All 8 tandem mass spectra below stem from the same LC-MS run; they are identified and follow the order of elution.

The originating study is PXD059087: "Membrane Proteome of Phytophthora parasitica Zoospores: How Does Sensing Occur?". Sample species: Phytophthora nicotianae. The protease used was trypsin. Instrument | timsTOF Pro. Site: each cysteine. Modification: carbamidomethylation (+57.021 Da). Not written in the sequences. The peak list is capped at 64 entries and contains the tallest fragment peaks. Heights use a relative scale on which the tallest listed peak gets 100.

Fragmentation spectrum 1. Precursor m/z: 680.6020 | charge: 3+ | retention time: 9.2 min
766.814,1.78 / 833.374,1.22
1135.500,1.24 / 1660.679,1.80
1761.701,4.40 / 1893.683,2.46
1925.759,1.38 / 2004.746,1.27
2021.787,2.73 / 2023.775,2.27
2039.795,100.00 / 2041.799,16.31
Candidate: DYTEHDCSQAHQCFNK (0.90)
Annotated peaks: 833.374 y6 | 1660.679 y13 | 1761.701 y14 | 1893.683 b15 | 2039.795 p

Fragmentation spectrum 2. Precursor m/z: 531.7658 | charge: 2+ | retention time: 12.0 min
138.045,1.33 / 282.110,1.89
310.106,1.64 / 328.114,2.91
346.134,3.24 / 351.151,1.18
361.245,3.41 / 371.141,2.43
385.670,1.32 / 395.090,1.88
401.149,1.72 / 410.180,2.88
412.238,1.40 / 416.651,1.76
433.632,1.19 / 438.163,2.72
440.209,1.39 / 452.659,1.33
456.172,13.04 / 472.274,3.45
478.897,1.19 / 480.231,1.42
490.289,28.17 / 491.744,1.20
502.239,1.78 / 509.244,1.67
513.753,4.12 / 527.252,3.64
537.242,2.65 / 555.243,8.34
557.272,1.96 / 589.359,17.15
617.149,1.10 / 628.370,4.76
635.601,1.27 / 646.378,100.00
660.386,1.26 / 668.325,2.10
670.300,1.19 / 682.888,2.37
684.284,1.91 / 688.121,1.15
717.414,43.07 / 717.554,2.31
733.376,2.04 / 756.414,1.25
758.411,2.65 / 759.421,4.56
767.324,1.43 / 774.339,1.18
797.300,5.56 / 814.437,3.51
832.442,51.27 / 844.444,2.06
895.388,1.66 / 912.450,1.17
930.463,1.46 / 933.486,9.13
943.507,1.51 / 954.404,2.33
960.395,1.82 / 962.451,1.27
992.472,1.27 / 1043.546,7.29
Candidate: ETDAGVETLK (0.99)
Annotated peaks: 361.245 y3 | 490.289 y4 | 589.359 y5 | 646.378 y6 | 717.414 y7 | 832.442 y8 | 933.486 y9 | 472.274 y4-H2O | 628.370 y6-H2O | 814.437 y8-H2O | 328.114 b3-H2O | 456.172 b5-H2O | 555.243 b6-H2O | 684.284 b7-H2O

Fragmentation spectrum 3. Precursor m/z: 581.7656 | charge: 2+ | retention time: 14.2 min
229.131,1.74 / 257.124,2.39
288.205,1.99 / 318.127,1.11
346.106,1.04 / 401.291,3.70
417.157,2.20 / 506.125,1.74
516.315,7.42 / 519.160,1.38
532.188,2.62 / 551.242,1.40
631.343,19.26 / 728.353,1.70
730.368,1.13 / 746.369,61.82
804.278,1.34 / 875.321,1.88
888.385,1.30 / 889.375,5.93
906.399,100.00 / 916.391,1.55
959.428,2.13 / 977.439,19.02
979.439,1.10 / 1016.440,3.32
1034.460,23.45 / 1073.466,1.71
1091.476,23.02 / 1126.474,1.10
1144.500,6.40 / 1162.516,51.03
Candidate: AGGACDDDLIR (0.99)
Annotated peaks: 288.205 y2 | 401.291 y3 | 516.315 y4 | 631.343 y5 | 746.369 y6 | 906.399 y7 | 977.439 y8 | 1034.460 y9 | 1091.476 y10 | 257.124 b4 | 417.157 b5 | 532.188 b6 | 875.321 b9 | 728.353 y6-H2O | 888.385 y7-H2O | 889.375 y7-NH3 | 959.428 y8-H2O | 1016.440 y9-H2O | 1073.466 y10-H2O | 229.131 a4 | 1162.516 p

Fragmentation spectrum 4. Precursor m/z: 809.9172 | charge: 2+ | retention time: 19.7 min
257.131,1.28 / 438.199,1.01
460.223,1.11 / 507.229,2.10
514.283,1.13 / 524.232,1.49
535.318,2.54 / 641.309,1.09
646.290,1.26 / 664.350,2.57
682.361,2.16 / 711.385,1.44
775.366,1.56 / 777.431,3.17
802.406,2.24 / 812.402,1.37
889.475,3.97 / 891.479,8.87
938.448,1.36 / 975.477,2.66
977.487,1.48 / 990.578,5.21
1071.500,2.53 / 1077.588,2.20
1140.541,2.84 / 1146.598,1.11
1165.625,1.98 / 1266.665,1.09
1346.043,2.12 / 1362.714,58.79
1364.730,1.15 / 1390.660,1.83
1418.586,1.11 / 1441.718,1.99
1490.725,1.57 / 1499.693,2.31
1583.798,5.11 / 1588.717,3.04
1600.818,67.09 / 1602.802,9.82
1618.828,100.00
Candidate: QQPTSSVNLETSISK (0.90)
Annotated peaks: 535.318 y5 | 664.350 y6 | 777.431 y7 | 891.479 y8 | 1077.588 y10 | 1362.714 y13 | 1146.598 y11-H2O | 438.199 b4-NH3 | 938.448 b9-NH3 | 1618.828 p

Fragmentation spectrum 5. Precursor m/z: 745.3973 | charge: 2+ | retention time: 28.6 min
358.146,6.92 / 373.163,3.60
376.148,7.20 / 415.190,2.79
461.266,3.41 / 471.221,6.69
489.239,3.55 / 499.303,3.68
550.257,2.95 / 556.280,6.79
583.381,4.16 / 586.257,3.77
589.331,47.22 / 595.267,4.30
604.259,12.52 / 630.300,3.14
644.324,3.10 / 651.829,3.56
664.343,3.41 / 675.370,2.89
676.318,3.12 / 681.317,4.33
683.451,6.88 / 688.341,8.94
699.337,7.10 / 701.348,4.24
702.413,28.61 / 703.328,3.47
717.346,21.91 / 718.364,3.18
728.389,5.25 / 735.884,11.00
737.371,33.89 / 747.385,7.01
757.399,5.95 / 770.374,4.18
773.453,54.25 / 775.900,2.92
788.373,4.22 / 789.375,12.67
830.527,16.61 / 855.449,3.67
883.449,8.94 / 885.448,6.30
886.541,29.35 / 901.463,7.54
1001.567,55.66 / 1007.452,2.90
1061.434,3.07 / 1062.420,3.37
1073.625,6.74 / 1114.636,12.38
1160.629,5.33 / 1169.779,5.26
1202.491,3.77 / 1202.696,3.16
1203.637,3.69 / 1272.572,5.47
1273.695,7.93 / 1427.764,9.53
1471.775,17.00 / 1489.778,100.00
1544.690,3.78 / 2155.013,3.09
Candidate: GSSGSIDIAIGNSLAK (0.90)
Annotated peaks: 589.331 y6 | 702.413 y7 | 773.453 y8 | 886.541 y9 | 1001.567 y10 | 1114.636 y11 | 376.148 b5 | 489.239 b6 | 604.259 b7 | 717.346 b8 | 788.373 b9 | 901.463 b10 | 471.221 b6-H2O | 586.257 b7-H2O | 699.337 b8-H2O | 770.374 b9-H2O | 883.449 b10-H2O

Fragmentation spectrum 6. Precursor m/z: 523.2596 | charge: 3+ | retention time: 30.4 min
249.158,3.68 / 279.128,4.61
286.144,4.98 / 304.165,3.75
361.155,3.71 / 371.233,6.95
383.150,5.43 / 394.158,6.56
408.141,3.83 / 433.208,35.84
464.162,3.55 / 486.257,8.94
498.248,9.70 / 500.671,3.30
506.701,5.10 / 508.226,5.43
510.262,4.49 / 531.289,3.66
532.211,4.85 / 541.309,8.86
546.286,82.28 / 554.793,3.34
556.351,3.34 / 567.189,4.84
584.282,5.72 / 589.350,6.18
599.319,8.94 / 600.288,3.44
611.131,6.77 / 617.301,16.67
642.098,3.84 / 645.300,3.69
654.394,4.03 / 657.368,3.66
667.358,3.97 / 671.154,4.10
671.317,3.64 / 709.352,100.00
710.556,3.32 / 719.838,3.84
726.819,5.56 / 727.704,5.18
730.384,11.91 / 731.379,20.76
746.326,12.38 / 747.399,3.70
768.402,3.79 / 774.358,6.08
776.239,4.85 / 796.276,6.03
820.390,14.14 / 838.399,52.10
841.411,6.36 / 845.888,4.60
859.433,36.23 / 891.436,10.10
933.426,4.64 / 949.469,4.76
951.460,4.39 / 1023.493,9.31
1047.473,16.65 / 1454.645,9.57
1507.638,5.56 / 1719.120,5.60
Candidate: LKEDMLEYLEER (0.99)
Annotated peaks: 304.165 y2 | 433.208 y3 | 546.286 y4 | 709.352 y5 | 838.399 y6 | 951.460 y7 | 371.233 b3 | 486.257 b4 | 617.301 b5 | 730.384 b6 | 859.433 b7 | 820.390 y6-H2O | 841.411 b7-H2O

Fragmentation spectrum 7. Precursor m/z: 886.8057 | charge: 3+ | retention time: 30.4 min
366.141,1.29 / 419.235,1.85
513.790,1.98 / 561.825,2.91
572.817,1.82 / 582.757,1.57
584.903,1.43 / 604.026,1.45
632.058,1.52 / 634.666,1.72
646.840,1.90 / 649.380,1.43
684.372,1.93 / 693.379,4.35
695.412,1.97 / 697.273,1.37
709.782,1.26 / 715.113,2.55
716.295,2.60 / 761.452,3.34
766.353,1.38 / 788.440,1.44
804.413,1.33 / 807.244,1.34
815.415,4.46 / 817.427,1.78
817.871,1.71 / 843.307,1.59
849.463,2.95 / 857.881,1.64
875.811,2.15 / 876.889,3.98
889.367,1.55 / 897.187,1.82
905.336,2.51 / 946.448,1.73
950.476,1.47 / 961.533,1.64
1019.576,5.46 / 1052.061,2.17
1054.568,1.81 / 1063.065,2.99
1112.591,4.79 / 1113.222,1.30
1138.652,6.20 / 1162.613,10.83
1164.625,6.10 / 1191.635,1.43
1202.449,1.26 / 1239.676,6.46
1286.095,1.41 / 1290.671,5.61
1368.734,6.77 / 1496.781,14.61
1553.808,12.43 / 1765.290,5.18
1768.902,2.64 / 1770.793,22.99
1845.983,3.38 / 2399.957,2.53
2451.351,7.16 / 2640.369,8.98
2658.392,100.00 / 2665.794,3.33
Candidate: HAPIHTSAPLLTEQGSGAEILVTGMK (0.90)
Annotated peaks: 761.452 y7 | 961.533 y9 | 1162.613 y12 | 1290.671 y13 | 817.427 y16^2 | 1052.061 y21^2 | 419.235 b4 | 815.415 b8 | 1138.652 b11 | 1239.676 b12 | 1368.734 b13 | 1496.781 b14 | 1553.808 b15 | 1768.902 b18 | 2658.392 p

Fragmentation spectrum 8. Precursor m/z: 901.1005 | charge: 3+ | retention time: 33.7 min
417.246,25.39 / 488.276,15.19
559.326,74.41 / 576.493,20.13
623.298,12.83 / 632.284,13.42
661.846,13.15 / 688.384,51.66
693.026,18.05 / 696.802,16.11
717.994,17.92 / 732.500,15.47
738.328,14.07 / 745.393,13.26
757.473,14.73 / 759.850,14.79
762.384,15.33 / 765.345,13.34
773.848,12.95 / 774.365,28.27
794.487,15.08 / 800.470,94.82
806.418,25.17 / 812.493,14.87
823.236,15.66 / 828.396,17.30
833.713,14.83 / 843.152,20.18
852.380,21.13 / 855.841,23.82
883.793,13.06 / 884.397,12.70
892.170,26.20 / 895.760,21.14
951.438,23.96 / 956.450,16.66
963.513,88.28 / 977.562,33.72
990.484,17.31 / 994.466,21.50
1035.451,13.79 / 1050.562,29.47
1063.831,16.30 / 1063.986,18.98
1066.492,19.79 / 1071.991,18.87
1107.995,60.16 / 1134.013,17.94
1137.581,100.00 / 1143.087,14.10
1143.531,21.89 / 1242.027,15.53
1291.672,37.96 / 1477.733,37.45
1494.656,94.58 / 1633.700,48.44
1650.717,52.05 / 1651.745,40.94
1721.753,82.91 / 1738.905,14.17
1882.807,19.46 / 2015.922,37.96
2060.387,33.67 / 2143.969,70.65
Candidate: LAEYDAHYNVSETASSYLQAAIER (0.90)
Annotated peaks: 417.246 y3 | 488.276 y4 | 559.326 y5 | 800.470 y7 | 963.513 y8 | 1050.562 y9 | 1137.581 y10 | 632.284 b11^2 | 696.802 b12^2 | 1651.745 b15 | 1071.991 b19^2 | 1291.672 y12-H2O | 738.328 b13-H2O^2 | 773.848 b14-H2O^2 | 1633.700 b15-H2O | 1721.753 b16-NH3 | 1134.013 b21-H2O^2